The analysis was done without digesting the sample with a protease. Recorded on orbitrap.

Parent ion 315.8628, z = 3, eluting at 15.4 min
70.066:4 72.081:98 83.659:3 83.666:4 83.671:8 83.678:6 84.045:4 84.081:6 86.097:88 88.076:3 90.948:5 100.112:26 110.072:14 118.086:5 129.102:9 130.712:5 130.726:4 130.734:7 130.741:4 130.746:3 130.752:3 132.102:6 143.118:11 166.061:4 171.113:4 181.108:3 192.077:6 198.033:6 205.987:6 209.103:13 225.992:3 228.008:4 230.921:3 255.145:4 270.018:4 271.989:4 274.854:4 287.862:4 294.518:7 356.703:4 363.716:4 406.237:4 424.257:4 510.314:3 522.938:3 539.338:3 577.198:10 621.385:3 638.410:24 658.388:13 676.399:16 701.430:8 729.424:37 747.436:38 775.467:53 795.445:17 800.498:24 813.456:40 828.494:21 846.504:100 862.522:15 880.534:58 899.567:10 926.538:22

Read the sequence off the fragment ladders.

Neutral precursor mass: 944.567 Da, from m/z 315.8628 at charge 3+.

y series, read from the C-terminus, starting from water plus a proton (19.018):
y1 118.086: +99.068 = V
y2 255.145: +137.059 = H
y4 510.314: +255.169 = a gap consistent with R + V
y5 638.410: +128.096 = K
y6 775.467: +137.057 = H
y7 846.504: +71.037 = A
Going from the last y ion to the whole peptide (MH+): 99.07 = V

Beginning at a proton (1.007), read the b ions from the N-terminus:
b2 171.113: +170.106 = a gap consistent with A + V, or G + L/I
b ion 828.494: +657.381 = a gap that this step does not resolve
Mass difference, last b ion to MH+ minus H2O: 99.07 = V

Sequence with mass gaps: VAHK(255.169 Da)HV.

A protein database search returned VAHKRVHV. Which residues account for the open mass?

- RV: calculated 255.170, observed 255.169
Total: 944.567 Da calculated, 944.567 Da from the precursor.

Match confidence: firm
Assigned peaks: 118.086 [y1]; 255.145 [y2]; 510.314 [y4]; 638.410 [y5]; 775.467 [y6]; 846.504 [y7]; 171.113 [b2]; 828.494 [b7]; 621.385 [y5-NH3]; 406.237 [b7-NH3++]; 143.118 [a2]; 800.498 [a7]; 72.081 [imm(V)]; 84.081 [imm(K-NH3)]; 110.072 [imm(H)]